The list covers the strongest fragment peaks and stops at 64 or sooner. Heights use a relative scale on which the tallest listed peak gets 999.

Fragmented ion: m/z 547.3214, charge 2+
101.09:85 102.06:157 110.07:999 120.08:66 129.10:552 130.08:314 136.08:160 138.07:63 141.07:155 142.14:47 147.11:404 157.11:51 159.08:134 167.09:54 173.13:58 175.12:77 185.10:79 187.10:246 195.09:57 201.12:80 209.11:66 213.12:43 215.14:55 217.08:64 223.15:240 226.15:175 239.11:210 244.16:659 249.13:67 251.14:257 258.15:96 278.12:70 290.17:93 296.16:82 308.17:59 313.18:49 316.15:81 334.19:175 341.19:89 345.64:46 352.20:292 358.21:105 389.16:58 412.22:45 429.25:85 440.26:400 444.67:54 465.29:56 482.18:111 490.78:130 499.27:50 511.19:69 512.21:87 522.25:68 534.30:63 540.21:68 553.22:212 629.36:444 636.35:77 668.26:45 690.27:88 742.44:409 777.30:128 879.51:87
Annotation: 110.07 immonium H, 147.11 y1+, 173.13 LS-CO internal, 201.12 LS internal, 215.14 b2+, 239.11 TH internal, 244.16 y2+, 334.19 b3-H2O+, 352.20 b3+, 358.21 y3+, 412.22 y4-NH3+, 429.25 y4+, 440.26 y8++, 465.29 b4+, 490.78 y9++, 534.30 b5-H2O+, 629.36 y6+, 742.44 y7+, 879.51 y8+
Candidates, best first:
  ITHLSIANPK: confident
Modifications: none
Precursor error: -0.8 ppm
Bond coverage: 8 of 9

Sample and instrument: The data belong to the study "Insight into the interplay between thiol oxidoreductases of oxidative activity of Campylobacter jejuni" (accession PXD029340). The analysed material came from Campylobacter jejuni subsp. jejuni 81116. Sample conditions: strain: 81116; genome: CP000814; material: cells; extract: periplasmic proteins (osmotic shock, TCA precipitation); medium: BHI with 5% fetal bovine serum; time: 16-18 h; setting: microaerobic, 37 °C. The peptides come from proteins digested with trypsin. Instrument for these spectra: Q Exactive.